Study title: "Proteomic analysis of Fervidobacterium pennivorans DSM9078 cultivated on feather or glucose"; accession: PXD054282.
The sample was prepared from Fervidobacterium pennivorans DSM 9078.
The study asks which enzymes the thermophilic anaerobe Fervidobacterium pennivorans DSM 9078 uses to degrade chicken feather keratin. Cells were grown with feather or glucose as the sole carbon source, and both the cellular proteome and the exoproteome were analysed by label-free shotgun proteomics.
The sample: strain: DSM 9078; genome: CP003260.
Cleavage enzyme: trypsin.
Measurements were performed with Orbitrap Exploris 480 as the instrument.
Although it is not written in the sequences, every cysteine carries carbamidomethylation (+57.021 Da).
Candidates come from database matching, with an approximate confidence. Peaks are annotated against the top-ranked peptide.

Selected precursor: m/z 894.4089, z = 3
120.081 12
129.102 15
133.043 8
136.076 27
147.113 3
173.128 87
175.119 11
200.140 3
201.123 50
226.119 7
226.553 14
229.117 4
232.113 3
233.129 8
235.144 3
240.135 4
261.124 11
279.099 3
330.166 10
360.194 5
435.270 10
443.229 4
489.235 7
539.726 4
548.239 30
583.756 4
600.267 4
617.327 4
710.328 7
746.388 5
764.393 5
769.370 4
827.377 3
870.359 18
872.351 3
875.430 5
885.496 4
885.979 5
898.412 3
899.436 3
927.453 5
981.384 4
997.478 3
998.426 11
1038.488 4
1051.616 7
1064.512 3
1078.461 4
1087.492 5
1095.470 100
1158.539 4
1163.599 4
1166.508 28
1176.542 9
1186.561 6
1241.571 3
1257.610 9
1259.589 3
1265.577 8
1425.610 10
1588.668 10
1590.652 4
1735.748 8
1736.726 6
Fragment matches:
- 175.119: y1
- 435.270: y3
- 710.328: y5
- 870.359: y6
- 998.426: y7
- 1095.470: y8
- 548.239: y8^2+
- 1166.508: y9
- 583.756: y9^2+
- 1265.577: y10
- 1425.610: y11
- 1588.668: y12
- 1735.748: y13
- 1176.542: y18^2+
- 201.123: b2
- 330.166: b3
- 981.384: y7-NH3
- 539.726: y8-NH3^2+
- 173.128: a2
- 226.119: PQ internal
- 229.117: VE internal
- 233.129: PY-CO internal
- 261.124: PY internal
- 360.194: PYV internal
- 489.235: VEPY internal
- 617.327: PYVEK internal
- 764.393: PYVEKF internal
- 120.081: immonium F
- 133.043: immonium C(cam)
- 136.076: immonium Y
What it could be: {"TVEPYVEKFYCVAPQCCDFLR": 0.99}
Modified residues: only the fixed ones
Elemental formula: C120H177N29O35S3
Theoretical neutral mass: 2680.2124 Da
Error: -2.8 ppm
Matched intensity: 76%
Cleavages seen: 13 of 20
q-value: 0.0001
From protein: Glycosyltransferase (Ferpe_0109, H9U9S8)
Location: 156-176
Precursor neutral mass: 2680.205 Da
Residues the ladder does not order: T1-V2, P4-K8, C17-D18, F19-L20